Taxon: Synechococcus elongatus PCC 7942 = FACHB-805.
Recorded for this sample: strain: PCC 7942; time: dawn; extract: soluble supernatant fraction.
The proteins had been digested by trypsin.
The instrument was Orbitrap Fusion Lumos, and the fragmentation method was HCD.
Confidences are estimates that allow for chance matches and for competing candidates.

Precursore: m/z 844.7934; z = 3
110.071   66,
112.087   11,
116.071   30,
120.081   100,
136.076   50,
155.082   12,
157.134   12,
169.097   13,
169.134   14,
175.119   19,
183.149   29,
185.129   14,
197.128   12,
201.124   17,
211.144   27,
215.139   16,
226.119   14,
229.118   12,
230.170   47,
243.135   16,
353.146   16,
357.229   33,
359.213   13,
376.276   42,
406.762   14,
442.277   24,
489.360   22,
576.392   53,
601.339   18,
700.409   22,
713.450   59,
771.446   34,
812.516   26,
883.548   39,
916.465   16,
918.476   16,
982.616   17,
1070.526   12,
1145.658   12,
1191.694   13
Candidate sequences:
* [+229.1629]-ELEVAM[+15.9949]LAGEVDFAVHSLK[+229.1629]: probable, 90%
Modified residues: a TMT 6/10/11-plex tag on the N-terminus, oxidation on M6 and a TMT 6/10/11-plex tag on K19 | Elemental formula: C108[13C]8H188N24[15N]2O34S | Calculated monoisotopic mass: 2531.3711 Da | Cleavages seen: 12 of 18 | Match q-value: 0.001 | Stretches of unproven order: L2-E3, L7-V11, D12-F13
Interpreted peaks: Imm-H 110.071, Imm-F 120.081, internal LA-CO 157.134, internal LA 185.129, internal SL 201.124, internal LE-CO 215.139, internal EV 229.118, whole tag 230.170, internal LE 243.135, y4++ 357.229, b1 359.213, y1 376.276, y5++ 406.762, y6++ 442.277, y2 489.360, y3 576.392, b3 601.339, b4 700.409, y4 713.450, b5 771.446, y5 812.516, y6 883.548, b6 918.476, y8 1145.658